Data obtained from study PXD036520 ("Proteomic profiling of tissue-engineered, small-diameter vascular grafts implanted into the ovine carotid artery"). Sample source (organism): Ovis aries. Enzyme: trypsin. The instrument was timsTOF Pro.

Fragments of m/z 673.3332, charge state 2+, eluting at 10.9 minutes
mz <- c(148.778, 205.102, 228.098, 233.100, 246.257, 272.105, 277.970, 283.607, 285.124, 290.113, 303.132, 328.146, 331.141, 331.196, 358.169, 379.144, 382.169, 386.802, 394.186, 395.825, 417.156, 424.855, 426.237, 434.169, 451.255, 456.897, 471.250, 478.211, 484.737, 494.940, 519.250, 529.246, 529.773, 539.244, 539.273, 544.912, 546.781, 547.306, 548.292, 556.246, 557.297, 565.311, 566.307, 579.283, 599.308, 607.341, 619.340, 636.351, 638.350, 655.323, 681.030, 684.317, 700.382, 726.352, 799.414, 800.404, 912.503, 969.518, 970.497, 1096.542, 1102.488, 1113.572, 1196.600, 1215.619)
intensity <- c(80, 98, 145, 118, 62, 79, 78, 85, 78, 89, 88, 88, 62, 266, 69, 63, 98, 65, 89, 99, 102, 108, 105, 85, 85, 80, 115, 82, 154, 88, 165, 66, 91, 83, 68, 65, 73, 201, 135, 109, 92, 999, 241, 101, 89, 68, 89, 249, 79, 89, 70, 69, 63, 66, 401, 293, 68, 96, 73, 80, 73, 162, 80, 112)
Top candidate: MTGSGIYAPHSPK - secure
Modifications: none; Elemental formula: C59H92N16O18S; Calculated monoisotopic mass: 1344.6496 Da; Share of listed intensity explained: 47%; Bond coverage: 9 of 12; Observed mass: 1344.652 Da
Matched peaks:
- 205.102: a2
- 233.100: b2
- 272.105: b3-H2O
- 290.113: b3
- 303.132: internal TGSG
- 331.196: y3
- 434.169: b5
- 529.246: b6-H2O
- 547.306: y5-H2O
- 548.292: y5-NH3
- 557.297: y11²⁺
- 565.311: y5
- 599.308: y12-NH3²⁺
- 636.351: y6
- 799.414: y7
- 912.503: y8
- 969.518: y9
- 1096.542: y11-NH3
- 1102.488: b11
- 1113.572: y11
- 1196.600: y12-H2O